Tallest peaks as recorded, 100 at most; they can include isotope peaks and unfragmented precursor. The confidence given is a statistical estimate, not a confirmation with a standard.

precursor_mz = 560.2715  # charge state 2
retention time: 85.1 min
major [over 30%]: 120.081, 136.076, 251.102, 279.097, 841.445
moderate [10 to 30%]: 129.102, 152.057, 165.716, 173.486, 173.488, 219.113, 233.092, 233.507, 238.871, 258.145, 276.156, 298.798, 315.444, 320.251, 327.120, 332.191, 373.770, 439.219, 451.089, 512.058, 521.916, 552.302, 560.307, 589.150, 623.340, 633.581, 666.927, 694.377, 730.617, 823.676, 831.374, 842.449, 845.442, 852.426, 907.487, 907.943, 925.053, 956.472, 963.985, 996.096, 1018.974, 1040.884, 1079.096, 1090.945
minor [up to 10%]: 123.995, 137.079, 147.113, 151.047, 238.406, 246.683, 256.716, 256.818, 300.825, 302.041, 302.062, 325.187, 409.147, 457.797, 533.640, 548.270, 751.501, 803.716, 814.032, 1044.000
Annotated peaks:
147.113: y(1)+ +K
276.156: y(2)+ +E
439.219: y(3)+ +Y
552.302: y(4)+ +L
623.340: y(5)+ +A
694.377: y(6)+ +A
841.445: y(7)+ +F
956.472: y(8)+ +D
279.097: b(2)+ +YD
129.102: y(1)-H2O+
258.145: y(2)-H2O+
251.102: a(2)+
219.113: int(FA)
120.081: imm F
136.076: imm Y
137.079: imm Y isotope
842.449: y(7)+ isotope
Proposed peptide: YDFAALYEK
Est. probability: 0.99
Alternative assignments: none close
PTMs: none; Molecular formula: C54H74N10O16; Mass error: +0.0 ppm; Share of listed intensity explained: 45%; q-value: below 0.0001; Source protein: UDP-glucose 6-dehydrogenase (CHLRE_06g278185v5, A8J914); Neutral mass: 1118.528 Da; Order not fixed by the main ion series: none

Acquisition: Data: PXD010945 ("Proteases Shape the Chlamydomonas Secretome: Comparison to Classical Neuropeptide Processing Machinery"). Sample from Chlamydomonas reinhardtii. Sample conditions: material: soluble secretome of mating gametes; extract: SDS-PAGE gel slice, tryptic digest. The digest was prepared with trypsin. Measurements were performed with Orbitrap Fusion as the instrument.